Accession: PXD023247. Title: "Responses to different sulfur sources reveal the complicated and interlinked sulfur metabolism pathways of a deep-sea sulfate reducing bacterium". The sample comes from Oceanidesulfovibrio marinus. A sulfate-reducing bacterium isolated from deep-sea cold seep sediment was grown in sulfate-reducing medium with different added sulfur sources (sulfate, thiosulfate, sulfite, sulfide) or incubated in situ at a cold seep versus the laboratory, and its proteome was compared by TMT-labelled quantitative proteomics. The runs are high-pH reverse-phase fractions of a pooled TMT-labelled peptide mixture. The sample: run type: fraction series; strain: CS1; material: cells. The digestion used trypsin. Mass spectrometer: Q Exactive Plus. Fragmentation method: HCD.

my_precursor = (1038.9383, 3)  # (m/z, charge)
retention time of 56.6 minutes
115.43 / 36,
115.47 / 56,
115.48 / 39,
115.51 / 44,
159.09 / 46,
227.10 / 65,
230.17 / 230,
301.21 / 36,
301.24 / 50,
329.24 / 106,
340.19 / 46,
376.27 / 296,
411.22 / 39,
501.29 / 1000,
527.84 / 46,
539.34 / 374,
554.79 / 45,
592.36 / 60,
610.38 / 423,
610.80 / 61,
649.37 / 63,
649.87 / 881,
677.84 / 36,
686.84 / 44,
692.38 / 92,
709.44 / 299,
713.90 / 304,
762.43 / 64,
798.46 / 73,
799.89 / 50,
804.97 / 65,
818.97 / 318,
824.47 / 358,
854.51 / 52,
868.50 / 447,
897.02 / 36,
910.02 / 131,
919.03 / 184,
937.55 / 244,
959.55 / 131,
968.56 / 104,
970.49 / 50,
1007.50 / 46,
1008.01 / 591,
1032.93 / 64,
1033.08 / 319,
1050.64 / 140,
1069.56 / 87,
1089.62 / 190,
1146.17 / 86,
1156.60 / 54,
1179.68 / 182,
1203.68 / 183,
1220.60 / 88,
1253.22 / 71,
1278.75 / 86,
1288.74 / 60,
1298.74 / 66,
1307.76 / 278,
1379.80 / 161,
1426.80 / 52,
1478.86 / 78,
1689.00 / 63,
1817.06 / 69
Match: (tmt)-VGDPVK(tmt)EDQPLVTVELLDVAYK(tmt)
Estimated confidence: 99%
Modified residues: a TMT 6/10/11-plex tag on the N-terminus, a TMT 6/10/11-plex tag on K6 and a TMT 6/10/11-plex tag on K22
Calculated mass: 3113.7833 Da
Error: +3.1 ppm
Backbone bonds with an ion: 18 of 21
Species: Oceanidesulfovibrio marinus
Observed mass: 3113.793 Da
Labelled peaks:
m/z 501.29: b3
m/z 649.87: b8^2
m/z 868.50: b12^2
m/z 610.38: y3
m/z 539.34: y2
m/z 824.47: y5
m/z 1033.08: b15^2
m/z 818.97: b11^2
m/z 713.90: b9^2
m/z 709.44: y4
m/z 376.27: y1
m/z 1307.76: y19^2
m/z 937.55: y6
m/z 230.17: cleaved tag
m/z 1089.62: b16^2
m/z 919.03: b13^2
m/z 1203.68: b18^2
m/z 1179.68: y8
m/z 1379.80: y10
m/z 1050.64: y7
m/z 959.55: b14-H2O^2
m/z 910.02: b13-H2O^2
m/z 329.24: b1
m/z 968.56: b14^2
m/z 1146.17: b17^2
m/z 1278.75: y9
m/z 1478.86: y11
m/z 798.46: int(PVK(tmt)ED)
m/z 1253.22: b19^2
m/z 1817.06: y14
m/z 1298.74: b8
m/z 762.43: b10^2
m/z 1032.93: precursor-H2O^3
m/z 1689.00: y13
m/z 1288.74: b20^2
m/z 592.36: b7^2
m/z 1426.80: b9
m/z 301.24: a1
m/z 527.84: b6^2